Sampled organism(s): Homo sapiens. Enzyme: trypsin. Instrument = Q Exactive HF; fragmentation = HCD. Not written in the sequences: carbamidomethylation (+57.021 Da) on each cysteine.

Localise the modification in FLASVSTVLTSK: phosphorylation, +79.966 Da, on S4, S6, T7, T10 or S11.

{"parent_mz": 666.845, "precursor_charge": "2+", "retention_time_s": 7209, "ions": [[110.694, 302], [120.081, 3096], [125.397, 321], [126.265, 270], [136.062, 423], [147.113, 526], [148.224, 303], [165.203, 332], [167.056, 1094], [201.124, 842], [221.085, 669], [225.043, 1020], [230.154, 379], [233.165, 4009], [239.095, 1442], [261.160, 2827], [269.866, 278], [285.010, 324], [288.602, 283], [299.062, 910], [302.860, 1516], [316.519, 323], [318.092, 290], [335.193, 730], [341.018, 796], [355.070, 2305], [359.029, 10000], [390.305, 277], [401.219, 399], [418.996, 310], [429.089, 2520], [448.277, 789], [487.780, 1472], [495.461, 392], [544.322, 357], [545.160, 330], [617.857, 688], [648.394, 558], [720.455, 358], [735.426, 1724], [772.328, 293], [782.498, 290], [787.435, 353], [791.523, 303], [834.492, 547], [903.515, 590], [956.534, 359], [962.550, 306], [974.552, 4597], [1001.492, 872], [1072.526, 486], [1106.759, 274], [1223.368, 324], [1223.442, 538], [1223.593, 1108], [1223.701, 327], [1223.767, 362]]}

Judged by y7+ at 735.426 and y8+ at 834.492, the fit is to S4 and not to S6. y6+ at 648.394, y7+ at 735.426 and y8+ at 834.492 will fit S4 but will not fit T7. Evidence: y3+ at 335.193, y4+ at 448.277 and y7+ at 735.426. Fits S4. Does not fit T10. S4 is the modified position, so the peptide reads FLAS(+79.97)VSTVLTSK.

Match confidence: almost certain
What each peak is: immonium F 120.081 | y1+ 147.113 | internal TV 201.124 | a2+ 233.165 | b2+ 261.160 | y3+ 335.193 | b4-H3PO4+ 401.219 | y4+ 448.277 | y10-H3PO4++ 487.780 | y11-H3PO4++ 544.322 | precursor-H3PO4++ 617.857 | y6+ 648.394 | y7+ 735.426 | b8-H3PO4+ 787.435 | y8+ 834.492 | y9-H3PO4+ 903.515 | y10-H3PO4+ 974.552 | y9+ 1001.492 | y10+ 1072.526